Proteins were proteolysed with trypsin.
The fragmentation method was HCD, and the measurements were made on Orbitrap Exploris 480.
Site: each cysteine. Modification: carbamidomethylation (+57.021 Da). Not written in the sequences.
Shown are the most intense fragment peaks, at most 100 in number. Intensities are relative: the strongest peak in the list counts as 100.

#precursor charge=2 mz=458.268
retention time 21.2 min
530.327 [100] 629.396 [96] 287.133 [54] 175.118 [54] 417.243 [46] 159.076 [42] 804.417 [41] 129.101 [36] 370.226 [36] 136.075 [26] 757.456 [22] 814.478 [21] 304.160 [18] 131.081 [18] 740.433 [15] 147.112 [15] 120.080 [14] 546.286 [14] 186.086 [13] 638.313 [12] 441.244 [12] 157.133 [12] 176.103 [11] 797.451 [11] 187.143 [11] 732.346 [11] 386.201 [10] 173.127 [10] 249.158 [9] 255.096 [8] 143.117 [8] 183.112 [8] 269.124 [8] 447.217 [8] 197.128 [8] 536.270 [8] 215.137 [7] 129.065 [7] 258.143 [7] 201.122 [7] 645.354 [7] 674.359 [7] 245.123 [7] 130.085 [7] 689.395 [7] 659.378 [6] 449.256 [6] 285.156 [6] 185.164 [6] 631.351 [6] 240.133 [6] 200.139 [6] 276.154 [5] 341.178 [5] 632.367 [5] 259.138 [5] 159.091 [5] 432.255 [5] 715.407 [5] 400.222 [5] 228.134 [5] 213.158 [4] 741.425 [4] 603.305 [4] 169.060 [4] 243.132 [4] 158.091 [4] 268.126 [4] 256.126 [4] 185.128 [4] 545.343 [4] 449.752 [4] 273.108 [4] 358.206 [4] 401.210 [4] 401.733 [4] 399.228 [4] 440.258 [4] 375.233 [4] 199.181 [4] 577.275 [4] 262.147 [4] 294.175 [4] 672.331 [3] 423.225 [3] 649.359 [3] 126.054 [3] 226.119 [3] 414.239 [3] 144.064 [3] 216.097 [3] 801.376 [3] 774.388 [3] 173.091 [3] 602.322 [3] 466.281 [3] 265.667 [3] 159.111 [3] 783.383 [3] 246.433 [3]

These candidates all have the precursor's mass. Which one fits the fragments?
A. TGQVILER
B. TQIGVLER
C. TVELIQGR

Choose A, TGQVILER.

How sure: 99%
Fragment annotation:
131.081 → a2
158.091 → y1-NH3
159.076 → b2
175.118 → y1
185.164 → VI-CO internal
186.086 → GQ internal
200.139 → QV-CO internal
213.158 → VI internal
215.137 → LE-CO internal
228.134 → QV internal
243.132 → LE internal
259.138 → a3
265.667 → y4++
269.124 → b3-H2O
285.156 → GQV internal
287.133 → b3
304.160 → y2
358.206 → a4
370.226 → y6-H2O++
386.201 → b4
417.243 → y3
449.256 → prec-H2O++
449.752 → prec-NH3++
530.327 → y4
629.396 → y5
740.433 → y6-NH3
757.456 → y6
797.451 → y7-NH3
814.478 → y7